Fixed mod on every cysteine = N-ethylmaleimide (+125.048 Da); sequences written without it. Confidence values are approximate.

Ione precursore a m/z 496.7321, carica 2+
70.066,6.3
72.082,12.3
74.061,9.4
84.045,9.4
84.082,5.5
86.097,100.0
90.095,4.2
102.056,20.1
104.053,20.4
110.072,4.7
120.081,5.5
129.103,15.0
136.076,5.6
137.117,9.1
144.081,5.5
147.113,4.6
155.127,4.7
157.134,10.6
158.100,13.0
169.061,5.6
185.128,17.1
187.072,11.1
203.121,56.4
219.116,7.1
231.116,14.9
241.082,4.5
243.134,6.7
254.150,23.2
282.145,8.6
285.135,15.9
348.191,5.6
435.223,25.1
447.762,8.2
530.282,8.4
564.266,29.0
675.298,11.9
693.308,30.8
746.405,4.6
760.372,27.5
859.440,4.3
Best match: EGIEESYR(+10), confident, 99%
Modifications: a heavy SILAC label on R8; Chemical formula: C35[13C]6H63N7[15N]4O17; Monoisotopic mass: 991.4486 Da; Backbone bonds with an ion: 6 of 7; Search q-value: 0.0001; Neutral mass: 991.450 Da; Residues whose order the peaks leave open: E1-G2
Peak assignments: y1 185.128, y2 348.191, y3 435.223, y4 564.266, y5 693.308, b2 187.072, y5-H2O 675.298, b2-H2O 169.061, b3-H2O 282.145, a1 102.056, int. IE 243.134, immonium E-H2O 84.045, immonium L/I 86.097, immonium Y 136.076

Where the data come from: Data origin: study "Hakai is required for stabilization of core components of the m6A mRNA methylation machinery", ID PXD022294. The origin of the sample is Drosophila melanogaster. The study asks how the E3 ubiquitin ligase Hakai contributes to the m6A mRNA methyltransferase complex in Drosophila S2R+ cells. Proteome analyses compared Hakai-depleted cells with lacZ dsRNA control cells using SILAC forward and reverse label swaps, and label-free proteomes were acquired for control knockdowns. The sample: strain: S2R+; material: cells; silac mix: Hakai knockdown (heavy) vs lacZ control knockdown (light), forward. The protease used was trypsin. Spectra were acquired by HCD fragmentation; the instrument was Q Exactive Plus.